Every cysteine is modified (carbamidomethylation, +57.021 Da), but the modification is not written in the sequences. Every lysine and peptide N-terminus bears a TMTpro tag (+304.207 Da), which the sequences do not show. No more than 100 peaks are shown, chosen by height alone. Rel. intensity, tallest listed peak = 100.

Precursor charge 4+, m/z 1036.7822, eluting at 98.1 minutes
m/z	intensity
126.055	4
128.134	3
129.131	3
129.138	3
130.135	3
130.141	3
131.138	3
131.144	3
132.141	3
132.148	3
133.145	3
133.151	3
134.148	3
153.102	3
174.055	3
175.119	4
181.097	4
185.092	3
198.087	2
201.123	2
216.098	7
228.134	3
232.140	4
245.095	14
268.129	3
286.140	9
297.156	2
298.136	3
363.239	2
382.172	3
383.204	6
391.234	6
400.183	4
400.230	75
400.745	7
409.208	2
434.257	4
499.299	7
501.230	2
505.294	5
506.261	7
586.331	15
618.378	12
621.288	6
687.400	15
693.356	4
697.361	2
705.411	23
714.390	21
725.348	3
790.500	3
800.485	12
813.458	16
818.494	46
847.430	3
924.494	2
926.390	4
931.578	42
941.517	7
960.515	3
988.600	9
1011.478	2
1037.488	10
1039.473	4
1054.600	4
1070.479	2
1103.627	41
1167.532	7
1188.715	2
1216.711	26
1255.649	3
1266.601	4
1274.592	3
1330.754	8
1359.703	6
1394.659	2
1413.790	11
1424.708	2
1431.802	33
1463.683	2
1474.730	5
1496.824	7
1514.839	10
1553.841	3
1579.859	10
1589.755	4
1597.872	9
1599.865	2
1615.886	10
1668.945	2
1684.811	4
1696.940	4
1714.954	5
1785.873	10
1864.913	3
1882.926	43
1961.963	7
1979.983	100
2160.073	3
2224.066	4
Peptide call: EALSIIGDINTTTVSTPM[Oxidation]PPPVDDSW[Dioxidation]LQVQSVPAGR
Probability correct: 60%
Alternatives: EALSIIGDINTTTVSTP[Oxidation]MPPPVDDSW[Dioxidation]LQVQSVPAGR 25%
Same sequence; the site is what is uncertain.
Source protein: Dynamin-1 (Dnm1, P21575); Location: 737-772; Taxon: Rattus norvegicus
Identified fragments (best match):
1979.983 y18
400.230 y4
818.494 b5
1882.926 y17
931.578 b6
1103.627 b8
1431.802 b11
1216.711 b9
705.411 b4
714.390 y7
813.458 y8
687.400 b4-H2O
586.331 y6
245.095 internal PM[Oxidation]
618.378 b3
800.485 b5-H2O
1413.790 b11-H2O
1615.886 b13-H2O
1514.839 b12-H2O
1785.873 y16
988.600 b7
286.140 internal IGD
1330.754 b10
216.098 internal NT
506.261 internal PPPVD
499.299 y5
941.517 y9
1961.963 y18-H2O
621.288 internal PPPVDD
1359.703 y12
391.234 internal PPPV
383.204 y4-NH3
1474.730 y13
1714.954 b14-H2O
505.294 b2
434.257 b1
1054.600 y10
175.119 y1
400.183 internal GDIN
1589.755 y14
2224.066 y20
232.140 y2
131.138 reporter
790.500 a5
1864.913 y17-H2O
134.148 reporter
128.134 reporter
132.141 reporter
129.131 reporter
132.148 reporter
133.151 reporter
228.134 internal IN
130.135 reporter
1255.649 y11-NH3
130.141 reporter
133.145 reporter
129.138 reporter
131.144 reporter
2160.073 y20-CH4SO
409.208 internal PPVD
201.123 internal LS
697.361 y7-NH3
198.087 internal NT-H2O
1188.715 a9
924.494 y9-NH3

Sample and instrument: The biological source of the sample is Rattus norvegicus. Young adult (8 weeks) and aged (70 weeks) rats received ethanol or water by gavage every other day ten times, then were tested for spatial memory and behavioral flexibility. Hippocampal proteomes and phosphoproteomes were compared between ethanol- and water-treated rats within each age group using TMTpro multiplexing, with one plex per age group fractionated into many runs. Recorded for this sample: material: hippocampus; time: aged (70 weeks old at start); tmt mix: ethanol gavage and water gavage rats; fraction: 3. For digestion, trypsin was used. Acquisition was done on Q Exactive HF.